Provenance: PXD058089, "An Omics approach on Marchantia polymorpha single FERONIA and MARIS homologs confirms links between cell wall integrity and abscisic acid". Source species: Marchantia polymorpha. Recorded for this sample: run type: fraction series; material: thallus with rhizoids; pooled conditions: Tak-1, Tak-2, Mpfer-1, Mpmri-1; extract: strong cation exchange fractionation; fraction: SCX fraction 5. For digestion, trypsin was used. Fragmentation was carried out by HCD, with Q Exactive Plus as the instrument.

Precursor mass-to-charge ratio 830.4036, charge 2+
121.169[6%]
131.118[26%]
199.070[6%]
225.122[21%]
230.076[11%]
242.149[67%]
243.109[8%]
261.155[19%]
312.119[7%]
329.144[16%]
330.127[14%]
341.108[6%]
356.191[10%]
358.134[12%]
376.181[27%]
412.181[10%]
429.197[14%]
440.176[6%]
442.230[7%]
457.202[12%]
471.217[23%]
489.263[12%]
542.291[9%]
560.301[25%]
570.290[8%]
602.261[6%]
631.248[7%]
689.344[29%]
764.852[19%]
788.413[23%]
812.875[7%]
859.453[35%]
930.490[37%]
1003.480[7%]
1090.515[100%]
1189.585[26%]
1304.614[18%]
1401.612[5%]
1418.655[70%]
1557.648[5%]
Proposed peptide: IQNDVC[+57.0215]AAVEAIDGGK
Estimated confidence: almost certain
Modified residues: carbamidomethylation on C6
Calculated mass: 1658.7934 Da
Precursor error: -0.4 ppm
Intensity explained: 84%
Bond coverage: 12 of 15
From protein: coproporphyrinogen oxidase (AXG93_1615s1590, A0A176VWI0)
Residues: 124-139
Organism: Marchantia polymorpha
Stretches of unproven order: I1-Q2, G14-K16
Peak assignments:
- y3, 261.155
- y4, 376.181
- y5, 489.263
- y6, 560.301
- y7, 689.344
- y8, 788.413
- y9, 859.453
- y10, 930.490
- y11, 1090.515
- y12, 1189.585
- y13, 1304.614
- y14, 1418.655
- b2, 242.149
- b3, 356.191
- b4, 471.217
- b5, 570.290
- y6-H2O, 542.291
- y15-H2O^2, 764.852
- b2-NH3, 225.122
- internal ND, 230.076
- internal QN, 243.109
- internal NDV, 329.144
- internal QND, 358.134
- internal EAID, 429.197
- internal QNDV, 457.202